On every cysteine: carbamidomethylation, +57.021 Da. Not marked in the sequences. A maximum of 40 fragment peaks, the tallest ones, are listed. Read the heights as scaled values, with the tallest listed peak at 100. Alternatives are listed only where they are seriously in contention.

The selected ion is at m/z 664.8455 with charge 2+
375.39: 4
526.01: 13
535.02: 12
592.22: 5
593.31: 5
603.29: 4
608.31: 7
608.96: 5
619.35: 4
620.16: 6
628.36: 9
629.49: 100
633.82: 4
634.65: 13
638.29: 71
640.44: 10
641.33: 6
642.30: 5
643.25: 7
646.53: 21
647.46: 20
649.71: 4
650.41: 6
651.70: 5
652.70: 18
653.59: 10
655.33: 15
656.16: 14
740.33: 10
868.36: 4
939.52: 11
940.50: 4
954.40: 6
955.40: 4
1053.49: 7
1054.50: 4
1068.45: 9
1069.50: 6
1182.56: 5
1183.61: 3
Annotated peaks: 603.29 y5 | 740.33 y6 +H | 868.36 y7 +Q | 939.52 y8 +A | 1068.45 y9 +E | 535.02 y9 2+ | 608.31 y10 2+ +F | 954.40 b8 | 1053.49 b9 +V | 1182.56 b10 +E | 940.50 y8 M+1 | 955.40 b8 M+1 | 1054.50 b9 M+1 | 1069.50 y9 M+1 | 1183.61 b10 M+1
Peptide: LFEAQHEVVEK
Posterior probability: 0.99
Close rivals: none in contention
Modifications: none
Molecular formula: C60H93N15O19
Theoretical neutral mass: 1327.6772 Da
Share of listed intensity explained: 20%
Taxon: Saccharomyces cerevisiae

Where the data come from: Source organism: Saccharomyces cerevisiae. enzyme=trypsin. Instrument used: LTQ Orbitrap. Expect fragment mass errors of up to 0.5 m/z.